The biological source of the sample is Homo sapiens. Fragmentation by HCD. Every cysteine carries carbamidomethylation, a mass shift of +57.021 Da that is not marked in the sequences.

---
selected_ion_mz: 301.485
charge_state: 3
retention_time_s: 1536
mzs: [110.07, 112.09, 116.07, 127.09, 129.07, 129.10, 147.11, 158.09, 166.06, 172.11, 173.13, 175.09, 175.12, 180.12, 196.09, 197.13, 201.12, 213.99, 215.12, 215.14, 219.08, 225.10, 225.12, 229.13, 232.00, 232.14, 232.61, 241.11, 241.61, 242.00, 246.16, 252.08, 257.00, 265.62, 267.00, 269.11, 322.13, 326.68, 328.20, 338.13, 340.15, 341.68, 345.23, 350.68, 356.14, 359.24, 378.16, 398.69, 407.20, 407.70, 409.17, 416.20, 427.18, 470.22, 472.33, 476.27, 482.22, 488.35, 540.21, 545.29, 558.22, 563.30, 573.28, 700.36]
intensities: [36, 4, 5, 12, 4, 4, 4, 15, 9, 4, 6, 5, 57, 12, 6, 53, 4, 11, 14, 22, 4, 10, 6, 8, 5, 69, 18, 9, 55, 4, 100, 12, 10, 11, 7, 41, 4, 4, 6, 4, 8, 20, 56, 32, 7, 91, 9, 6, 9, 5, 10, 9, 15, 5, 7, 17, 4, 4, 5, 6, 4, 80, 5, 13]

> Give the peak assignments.
175.12 -> y1, 232.14 -> y2, 345.23 -> y3, 476.27 -> y4, 563.30 -> y5, 700.36 -> y6, 350.68 -> y6^2+, 416.20 -> y7^2+, 340.15 -> b3, 427.18 -> b4, 558.22 -> b5, 158.09 -> y1-17, 215.12 -> y2-17, 328.20 -> y3-17, 545.29 -> y5-18, 341.68 -> y6-18^2+, 407.20 -> y7-18^2+, 322.13 -> b3-18, 409.17 -> b4-18, 540.21 -> b5-18, 175.09 -> a2, 219.08 -> internal-SM, 225.10 -> internal-HS, 241.11 -> internal-MH-28, 269.11 -> internal-MH, 338.13 -> internal-MHS-18, 356.14 -> internal-MHS, 110.07 -> imm. H, 112.09 -> imm. R-17

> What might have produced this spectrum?
- AMHSMLGR | 99%

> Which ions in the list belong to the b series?
b3, b4 and b5.

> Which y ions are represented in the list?
y1, y2, y3, y4, y5, y6 and y7.

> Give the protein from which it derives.
Mitochondrial intermediate peptidase (MIPEP, Q99797), residues 500 to 507.